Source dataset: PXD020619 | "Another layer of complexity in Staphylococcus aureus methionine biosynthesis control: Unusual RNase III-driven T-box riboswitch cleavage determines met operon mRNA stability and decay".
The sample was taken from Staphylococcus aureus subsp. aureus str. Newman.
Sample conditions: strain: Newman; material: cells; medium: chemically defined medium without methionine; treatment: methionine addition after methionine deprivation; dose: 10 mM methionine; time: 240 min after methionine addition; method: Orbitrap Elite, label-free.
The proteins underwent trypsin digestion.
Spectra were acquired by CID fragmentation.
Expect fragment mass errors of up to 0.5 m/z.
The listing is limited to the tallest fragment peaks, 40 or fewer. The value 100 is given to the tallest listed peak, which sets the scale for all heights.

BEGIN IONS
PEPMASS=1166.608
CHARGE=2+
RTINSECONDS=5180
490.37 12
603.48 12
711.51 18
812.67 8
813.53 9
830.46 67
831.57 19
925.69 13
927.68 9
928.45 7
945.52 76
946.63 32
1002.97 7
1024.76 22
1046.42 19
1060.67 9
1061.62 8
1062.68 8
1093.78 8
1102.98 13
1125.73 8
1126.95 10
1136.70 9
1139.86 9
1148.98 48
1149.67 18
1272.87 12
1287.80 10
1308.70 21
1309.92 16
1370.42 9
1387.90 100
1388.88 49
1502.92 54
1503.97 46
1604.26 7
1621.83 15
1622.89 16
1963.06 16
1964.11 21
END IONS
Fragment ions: 490.37 = y5, 603.48 = y6 +I, 830.46 = y9 +GGI, 945.52 = y10 +N[+0.9840], 1060.67 = y11 +D, 1308.70 = y13 +TF, 1621.83 = y16 +TIV, 1963.06 = y19 +PED, 1046.42 = y20(2+) +K, 1102.98 = y21(2+) +L, 711.51 = b6, 812.67 = b7 +T, 925.69 = b8 +I, 1024.76 = b9 +V, 1125.73 = b10 +T, 1272.87 = b11 +F, 1387.90 = b12 +D, 1502.92 = b13 +N[+0.9840], 813.53 = y9-NH3, 927.68 = y10-H2O, 831.57 = y9 13C, 946.63 = y10 13C, 1061.62 = y11 13C, 1388.88 = b12 13C, 1503.97 = b13 13C, 1622.89 = y16 13C, 1964.11 = y19 13C
Peptide: KLKPEDTIVTFDN[+0.9840]GGIIGDGNK (prob. 0.98)
Formula: C102H166N26O36; Matched intensity: 81%; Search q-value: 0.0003; Protein: DAHP synthetase-chorismate mutase (NWMN_1630, A0A0H3K927); Protein positions: 98-119; Species: Staphylococcus aureus; Neutral mass: 2331.201 Da